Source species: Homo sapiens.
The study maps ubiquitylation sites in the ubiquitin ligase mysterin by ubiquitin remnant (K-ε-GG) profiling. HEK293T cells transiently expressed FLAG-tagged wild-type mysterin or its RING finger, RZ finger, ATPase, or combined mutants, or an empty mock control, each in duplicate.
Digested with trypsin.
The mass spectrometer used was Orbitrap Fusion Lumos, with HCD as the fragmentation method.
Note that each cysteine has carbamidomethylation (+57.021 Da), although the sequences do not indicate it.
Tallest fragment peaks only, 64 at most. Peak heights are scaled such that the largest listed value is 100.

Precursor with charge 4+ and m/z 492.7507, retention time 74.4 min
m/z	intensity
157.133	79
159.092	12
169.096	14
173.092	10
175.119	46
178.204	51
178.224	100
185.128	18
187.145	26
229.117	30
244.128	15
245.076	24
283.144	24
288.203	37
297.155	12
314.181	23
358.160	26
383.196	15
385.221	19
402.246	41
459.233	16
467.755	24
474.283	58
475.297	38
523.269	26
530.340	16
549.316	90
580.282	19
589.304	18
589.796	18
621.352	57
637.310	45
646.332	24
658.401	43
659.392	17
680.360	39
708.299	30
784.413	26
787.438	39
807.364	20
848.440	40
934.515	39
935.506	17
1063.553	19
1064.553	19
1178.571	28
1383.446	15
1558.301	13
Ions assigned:
y1 +R: 175.119
y2 +I: 288.203
y3 +N: 402.246
y4 +F: 549.316
y5 +M: 680.360
y7 +PA: 848.440
b2 +KD: 244.128
b5 +WYD: 708.299
b6 +V: 807.364
y3-NH3: 385.221
W immonium: 159.092
Top hit: KDWYDVK(+114.04)APAMFNIR
Estimated confidence: 0.99
Also possible: -
Calculated mass: 1966.9724 Da
Backbone bonds with an ion: 9 of 14
Order not shown by the fragments: K1-D2, W3-D5, K7-A8, P9-A10